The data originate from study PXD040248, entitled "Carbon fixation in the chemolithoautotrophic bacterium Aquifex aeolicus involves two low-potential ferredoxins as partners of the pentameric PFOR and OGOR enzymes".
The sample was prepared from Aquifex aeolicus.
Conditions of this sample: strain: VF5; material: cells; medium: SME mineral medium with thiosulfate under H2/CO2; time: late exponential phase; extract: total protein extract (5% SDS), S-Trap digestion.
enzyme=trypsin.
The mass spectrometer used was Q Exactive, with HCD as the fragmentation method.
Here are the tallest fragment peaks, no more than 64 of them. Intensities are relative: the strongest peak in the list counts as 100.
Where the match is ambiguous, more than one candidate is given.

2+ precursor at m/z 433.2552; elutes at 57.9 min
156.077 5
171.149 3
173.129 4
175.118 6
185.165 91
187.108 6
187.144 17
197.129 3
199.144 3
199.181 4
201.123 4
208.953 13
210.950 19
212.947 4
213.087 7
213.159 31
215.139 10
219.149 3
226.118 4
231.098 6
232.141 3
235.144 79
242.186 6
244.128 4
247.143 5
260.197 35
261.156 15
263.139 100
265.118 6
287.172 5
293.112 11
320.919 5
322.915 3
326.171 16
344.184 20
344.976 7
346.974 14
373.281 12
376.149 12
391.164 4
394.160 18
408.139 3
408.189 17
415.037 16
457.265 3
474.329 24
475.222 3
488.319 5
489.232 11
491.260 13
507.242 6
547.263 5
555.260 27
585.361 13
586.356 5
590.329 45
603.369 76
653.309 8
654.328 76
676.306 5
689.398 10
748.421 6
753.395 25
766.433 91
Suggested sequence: VYETILK
Certainty: very strong
PTMs: none; Elemental formula: C41H68N8O12; Matched intensity: 47%; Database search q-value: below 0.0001; Protein match: Probable inorganic carbon transporter subunit DabA (dabA, O67026); Neutral mass: 864.496 Da; Order not shown by the fragments: L6-K7
Fragment assignments: y2 at 260.197 | y3 at 373.281 | y4 at 474.329 | y5 at 603.369 | y6 at 766.433 | b2 at 263.139 | y2-H2O at 242.186 | y5-H2O at 585.361 | y6-H2O at 748.421 | b4-H2O at 475.222 | a2 at 235.144 | int(ETI-H2O) at 326.171 | int(ETI) at 344.184 | int(YET-H2O) at 376.149 | int(YET) at 394.160 | int(ETIL) at 457.265 | int(YETI) at 507.242